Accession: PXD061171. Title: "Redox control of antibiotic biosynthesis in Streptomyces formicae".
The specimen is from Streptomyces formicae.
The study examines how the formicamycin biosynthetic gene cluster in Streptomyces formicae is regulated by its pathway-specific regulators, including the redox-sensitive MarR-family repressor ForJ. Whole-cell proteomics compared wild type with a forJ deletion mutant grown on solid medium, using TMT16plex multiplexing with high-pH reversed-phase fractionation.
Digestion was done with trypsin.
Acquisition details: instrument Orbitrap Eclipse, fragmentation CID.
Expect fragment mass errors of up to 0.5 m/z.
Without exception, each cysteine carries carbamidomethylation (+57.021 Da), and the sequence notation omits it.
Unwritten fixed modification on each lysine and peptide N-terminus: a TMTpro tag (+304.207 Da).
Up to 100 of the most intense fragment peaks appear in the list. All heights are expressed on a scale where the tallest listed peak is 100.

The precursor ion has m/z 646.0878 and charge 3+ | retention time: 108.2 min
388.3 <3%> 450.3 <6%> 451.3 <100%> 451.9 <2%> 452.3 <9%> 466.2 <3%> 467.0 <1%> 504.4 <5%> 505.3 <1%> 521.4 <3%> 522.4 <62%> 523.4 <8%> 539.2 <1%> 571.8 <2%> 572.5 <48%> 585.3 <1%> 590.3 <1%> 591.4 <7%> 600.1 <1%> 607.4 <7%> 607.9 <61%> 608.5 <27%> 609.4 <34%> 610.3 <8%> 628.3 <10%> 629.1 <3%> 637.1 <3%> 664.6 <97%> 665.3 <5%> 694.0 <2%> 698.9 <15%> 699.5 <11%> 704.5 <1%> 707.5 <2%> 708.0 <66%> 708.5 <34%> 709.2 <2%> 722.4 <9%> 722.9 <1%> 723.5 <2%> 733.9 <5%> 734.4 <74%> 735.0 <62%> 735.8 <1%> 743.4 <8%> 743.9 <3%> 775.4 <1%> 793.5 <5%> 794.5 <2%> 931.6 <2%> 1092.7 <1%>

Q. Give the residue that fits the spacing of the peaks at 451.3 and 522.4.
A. Observed 71.1, residue mass 71.0, matched to alanine (A).

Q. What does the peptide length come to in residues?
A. 13 residues.

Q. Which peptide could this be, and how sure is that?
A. LVFPVAIVAISAK
Match confidence: firm, 99%

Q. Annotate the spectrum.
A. y1 451.3, b6++ 466.2, y2-H2O 504.4, y2-H2O iso1 505.3, y2 522.4, y2 iso1 523.4, b8++ 572.5, y3-H2O 591.4, b9++ 607.9, y3 609.4, y3 iso1 610.3, y10-H2O++ or y10-NH3++ 628.3, y10++ 637.1, b10++ 664.6, b11-H2O++ 698.9, b11++ 708.0, y4 722.4, b12-H2O++ 734.4, b12++ 743.9, y5 793.5, y5 iso1 794.5, b6 931.6

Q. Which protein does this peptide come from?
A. Integral membrane protein (KY5_2441c, A0A291Q6X1), residues 79 to 91.